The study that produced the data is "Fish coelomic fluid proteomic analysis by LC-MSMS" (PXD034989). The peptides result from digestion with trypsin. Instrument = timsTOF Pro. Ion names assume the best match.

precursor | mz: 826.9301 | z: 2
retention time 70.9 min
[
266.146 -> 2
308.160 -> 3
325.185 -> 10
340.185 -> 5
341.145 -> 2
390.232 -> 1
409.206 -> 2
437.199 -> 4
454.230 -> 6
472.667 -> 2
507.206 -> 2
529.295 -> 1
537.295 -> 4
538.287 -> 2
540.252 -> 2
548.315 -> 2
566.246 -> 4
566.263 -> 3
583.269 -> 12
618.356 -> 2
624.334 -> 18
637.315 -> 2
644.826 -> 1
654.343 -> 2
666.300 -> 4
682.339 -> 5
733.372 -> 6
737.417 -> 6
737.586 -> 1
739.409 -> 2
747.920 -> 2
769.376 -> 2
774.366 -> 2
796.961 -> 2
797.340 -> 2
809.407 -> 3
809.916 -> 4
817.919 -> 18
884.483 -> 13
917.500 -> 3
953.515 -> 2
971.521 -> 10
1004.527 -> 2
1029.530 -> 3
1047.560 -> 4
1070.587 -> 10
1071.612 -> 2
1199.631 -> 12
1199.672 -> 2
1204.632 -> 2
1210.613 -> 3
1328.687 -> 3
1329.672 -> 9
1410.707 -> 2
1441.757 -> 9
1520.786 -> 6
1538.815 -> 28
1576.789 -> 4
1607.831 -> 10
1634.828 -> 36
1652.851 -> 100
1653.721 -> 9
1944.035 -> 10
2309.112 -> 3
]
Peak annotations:
- b3-NH3, 308.160
- b3, 325.185
- internal PLE, 340.185
- y3, 390.232
- b4-NH3, 437.199
- b4, 454.230
- y4, 537.295
- b5-NH3, 566.246
- b5, 583.269
- y5, 624.334
- a6, 654.343
- b6, 682.339
- y6, 737.417
- b7, 769.376
- precursor-H2O^2, 817.919
- y7, 884.483
- y8-H2O, 953.515
- y8, 971.521
- b9, 1029.530
- y9, 1070.587
- y10, 1199.631
- y11, 1328.687
- y12, 1441.757
- y13-H2O, 1520.786
- y13, 1538.815
- precursor, 1652.851
Match: NPLEEVSFISFDKK (prob. 99%)
Molecular formula: C76H117N17O24
Explained intensity: 66%
Bonds covered: 11 of 13
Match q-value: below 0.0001
Source protein: C3/C5 convertase (LOC106563698, A0A1S3L2E5)
Location: 621-634
Measured neutral mass: 1651.846 Da
Order not shown by the fragments: D12-K14